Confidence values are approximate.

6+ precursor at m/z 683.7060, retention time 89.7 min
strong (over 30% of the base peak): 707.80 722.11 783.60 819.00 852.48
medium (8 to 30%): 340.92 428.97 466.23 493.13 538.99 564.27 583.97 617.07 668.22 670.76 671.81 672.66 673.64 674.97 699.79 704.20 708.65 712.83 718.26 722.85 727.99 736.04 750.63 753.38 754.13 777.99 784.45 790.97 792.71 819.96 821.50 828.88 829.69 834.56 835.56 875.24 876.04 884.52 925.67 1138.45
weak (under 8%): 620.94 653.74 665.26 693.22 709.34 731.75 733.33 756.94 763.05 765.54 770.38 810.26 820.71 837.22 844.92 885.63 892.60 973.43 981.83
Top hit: LHVDPENFRLLGNMIVIVLGHHLGKDFTPAAQAAFQK
How sure: fairly confident, 90%
Next best: nothing close
PTMs: none | Calculated monoisotopic mass: 4096.1833 Da | Precursor error: +2.2 ppm | Explained intensity: 29% | Backbone bonds with an ion: 9 of 36 | Order not fixed by the main ion series: L1-N13, V18-T28, A30-Q32, A34-K37
Fragment matches: 493.13 y4, 564.27 y5, 834.56 y8, 466.23 y9(2+), 712.83 y20(3+), 750.63 y21(3+), 783.60 y22(3+), 753.38 b13(2+), 819.00 b14(2+), 835.56 y8+i

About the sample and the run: Enzymatic digestion was performed using trypsin. Fragmentation = CID. The fragment scans are low resolution (about ±0.5 m/z).